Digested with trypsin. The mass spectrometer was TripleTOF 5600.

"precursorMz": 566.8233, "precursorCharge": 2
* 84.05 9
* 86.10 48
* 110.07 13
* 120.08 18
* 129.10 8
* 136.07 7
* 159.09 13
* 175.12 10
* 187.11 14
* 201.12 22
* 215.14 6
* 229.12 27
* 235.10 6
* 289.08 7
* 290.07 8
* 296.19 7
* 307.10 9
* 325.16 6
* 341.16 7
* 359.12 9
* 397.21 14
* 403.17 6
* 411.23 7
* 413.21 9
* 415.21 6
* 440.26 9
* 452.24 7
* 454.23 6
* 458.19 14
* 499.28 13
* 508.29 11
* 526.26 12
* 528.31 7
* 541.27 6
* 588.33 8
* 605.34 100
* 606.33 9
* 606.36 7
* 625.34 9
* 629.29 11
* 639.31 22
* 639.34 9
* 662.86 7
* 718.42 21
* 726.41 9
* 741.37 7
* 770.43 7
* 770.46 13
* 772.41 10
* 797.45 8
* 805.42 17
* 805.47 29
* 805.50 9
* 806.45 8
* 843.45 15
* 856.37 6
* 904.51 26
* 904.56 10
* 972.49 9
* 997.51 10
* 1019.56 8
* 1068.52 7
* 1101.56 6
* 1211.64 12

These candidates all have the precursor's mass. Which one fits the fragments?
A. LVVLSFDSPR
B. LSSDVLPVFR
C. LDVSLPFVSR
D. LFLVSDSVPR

C, LDVSLPFVSR. How many b and y ions match? 2 for A, 3 for B, 9 for C and 2 for D.

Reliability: very high
Annotation:
y5	605.34
imm L/I	86.10
y7	805.47
b2	229.12
y8	904.51
a2	201.12
y6	718.42
imm F	120.08
b4-H2O	397.21
y4	508.29
b7	772.41
y1	175.12
y5-NH3	588.33
y9	1019.56
b5	528.31